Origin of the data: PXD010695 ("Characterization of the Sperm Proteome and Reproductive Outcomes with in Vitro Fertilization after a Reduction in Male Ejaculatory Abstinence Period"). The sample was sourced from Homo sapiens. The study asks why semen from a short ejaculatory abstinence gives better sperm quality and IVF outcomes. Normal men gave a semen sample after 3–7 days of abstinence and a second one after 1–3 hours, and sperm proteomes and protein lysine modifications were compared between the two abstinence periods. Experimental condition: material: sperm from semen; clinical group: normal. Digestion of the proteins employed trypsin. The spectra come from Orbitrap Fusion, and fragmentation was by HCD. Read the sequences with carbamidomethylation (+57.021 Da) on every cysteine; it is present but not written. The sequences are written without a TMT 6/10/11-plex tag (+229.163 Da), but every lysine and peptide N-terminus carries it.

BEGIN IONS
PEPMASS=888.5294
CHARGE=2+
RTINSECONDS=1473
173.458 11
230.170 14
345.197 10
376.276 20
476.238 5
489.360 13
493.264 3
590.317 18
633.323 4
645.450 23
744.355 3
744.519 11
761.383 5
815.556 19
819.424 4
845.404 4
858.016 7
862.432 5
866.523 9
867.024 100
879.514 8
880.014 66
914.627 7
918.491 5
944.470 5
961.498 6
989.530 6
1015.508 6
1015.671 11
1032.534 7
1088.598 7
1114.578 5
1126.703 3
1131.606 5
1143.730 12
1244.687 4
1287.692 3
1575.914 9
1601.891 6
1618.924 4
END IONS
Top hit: DMR(+0.98)QTVAVGVIK 0.75; else DMRQ(+0.98)TVAVGVIK 0.15
The fragments leave the site open.
Annotated peaks (best match): 880.01 precursor-17^2, 645.45 y4, 376.28 y1, 815.56 y6, 230.17 intact tag, 489.36 y2, 1143.73 y9, 744.52 y5, 1015.67 y8, 345.20 b1, 879.51 precursor-18^2, 914.63 y7, 1032.53 b7, 961.50 b6, 1015.51 b7-17, 476.24 b2, 944.47 b6-17, 862.43 b5, 1131.61 b8, 761.38 b4, 1114.58 b8-17, 633.32 b3, 845.40 b5-17, 1287.69 b10, 1126.70 y9-17, 744.36 b4-17